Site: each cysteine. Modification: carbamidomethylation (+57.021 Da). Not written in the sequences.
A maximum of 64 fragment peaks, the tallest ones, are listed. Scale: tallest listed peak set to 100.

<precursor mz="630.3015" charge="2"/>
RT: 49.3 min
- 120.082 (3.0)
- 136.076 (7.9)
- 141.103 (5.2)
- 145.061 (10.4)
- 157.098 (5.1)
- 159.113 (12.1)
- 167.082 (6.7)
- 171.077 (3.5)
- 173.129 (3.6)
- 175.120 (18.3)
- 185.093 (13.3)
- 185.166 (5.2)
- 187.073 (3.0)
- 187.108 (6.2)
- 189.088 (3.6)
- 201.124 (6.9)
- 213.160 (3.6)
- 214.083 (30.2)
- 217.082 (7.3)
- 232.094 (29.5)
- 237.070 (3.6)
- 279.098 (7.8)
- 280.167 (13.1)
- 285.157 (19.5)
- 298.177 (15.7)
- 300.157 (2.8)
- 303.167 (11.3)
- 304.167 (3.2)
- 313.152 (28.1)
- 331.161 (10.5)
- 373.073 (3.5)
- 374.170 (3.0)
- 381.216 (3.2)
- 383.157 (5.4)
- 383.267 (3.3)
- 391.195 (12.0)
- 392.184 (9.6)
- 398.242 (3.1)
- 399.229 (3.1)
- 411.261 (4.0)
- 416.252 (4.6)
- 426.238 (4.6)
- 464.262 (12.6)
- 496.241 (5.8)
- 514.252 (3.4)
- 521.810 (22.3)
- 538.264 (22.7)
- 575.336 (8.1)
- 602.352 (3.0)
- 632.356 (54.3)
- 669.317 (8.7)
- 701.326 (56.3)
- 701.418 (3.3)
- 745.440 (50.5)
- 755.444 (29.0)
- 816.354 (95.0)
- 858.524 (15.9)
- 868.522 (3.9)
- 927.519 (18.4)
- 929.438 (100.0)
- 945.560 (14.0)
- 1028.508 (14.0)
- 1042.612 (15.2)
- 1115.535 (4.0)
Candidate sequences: {"SGSVLDYFSER": "99%"}
Chemical formula: C55H82N14O20
Theoretical neutral mass: 1258.5830 Da
Matched intensity: 56%
Source protein: Mediator of RNA polymerase II transcription subunit 6 (MED6, O75586)
Taxon: Homo sapiens
Observed mass: 1258.588 Da
Order not fixed by the main ion series: S1-G2, S9-E10
Peak labels: 929.438 is y7+, 816.354 is y6+, 701.326 is y5+, 214.083 is b3-H2O+, 232.094 is b3+, 313.152 is b4-H2O+, 538.264 is y4+, 175.120 is y1+, 1028.508 is y8+, 159.113 is int SV-CO, 391.195 is y3+, 303.167 is a4+, 331.161 is b4+, 145.061 is b2+, 392.184 is int LDY, 136.076 is immonium Y, 279.098 is int DY, 217.082 is int SE, 187.108 is int SV, 185.166 is int VL-CO, 426.238 is b5-H2O+, 1115.535 is y9+, 189.088 is int SE-CO, 213.160 is int VL, 120.082 is immonium F, 374.170 is y3-NH3+

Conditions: Organism of origin: Homo sapiens. Fragmentation mode: HCD.